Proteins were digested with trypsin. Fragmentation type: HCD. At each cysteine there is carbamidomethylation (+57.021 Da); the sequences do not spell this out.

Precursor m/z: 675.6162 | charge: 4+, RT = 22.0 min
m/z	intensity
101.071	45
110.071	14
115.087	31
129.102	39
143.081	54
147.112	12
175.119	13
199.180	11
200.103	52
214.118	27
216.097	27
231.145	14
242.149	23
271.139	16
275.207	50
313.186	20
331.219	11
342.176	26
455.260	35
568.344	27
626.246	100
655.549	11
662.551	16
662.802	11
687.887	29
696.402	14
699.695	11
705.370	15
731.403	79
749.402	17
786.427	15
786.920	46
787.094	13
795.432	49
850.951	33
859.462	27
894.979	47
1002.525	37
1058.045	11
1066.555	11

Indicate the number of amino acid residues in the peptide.
It contains 25 residues.

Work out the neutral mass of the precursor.
2698.436 Da [(m/z − 1.00728) × 4].

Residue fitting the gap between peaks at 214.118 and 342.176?
The gap equals 128.058 and corresponds to glutamine (Q), which has a residue mass of 128.059.

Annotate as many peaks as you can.
731.40 y(13)(2+), 143.08 b(2), 200.10 int(AQ), 275.21 y(2), 795.43 y(14)(2+), 894.98 y(16)(2+), 786.92 y(14)-NH3(2+), 101.07 Imm-Q, 129.10 y(1)-H2O, 1002.53 y(18)(2+), 455.26 b(5), 850.95 y(15)-NH3(2+), 115.09 a(2), 687.89 y(12)(2+), 214.12 b(3), 568.34 b(6), 216.10 int(QS), 859.46 y(15)(2+), 342.18 b(4), 242.15 int(QL), 313.19 int(AQL), 271.14 int(AAQ), 786.43 y(14)-H2O(2+), 696.40 b(7), 147.11 y(1), 1058.05 y(19)-NH3(2+), 1066.56 y(19)(2+)

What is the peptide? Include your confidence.
#1 AAAQLLQSQAQQSGAQQTKKDKDKK, 99%

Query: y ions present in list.
y1, y2, y12, y13, y14, y15, y16, y18 and y19.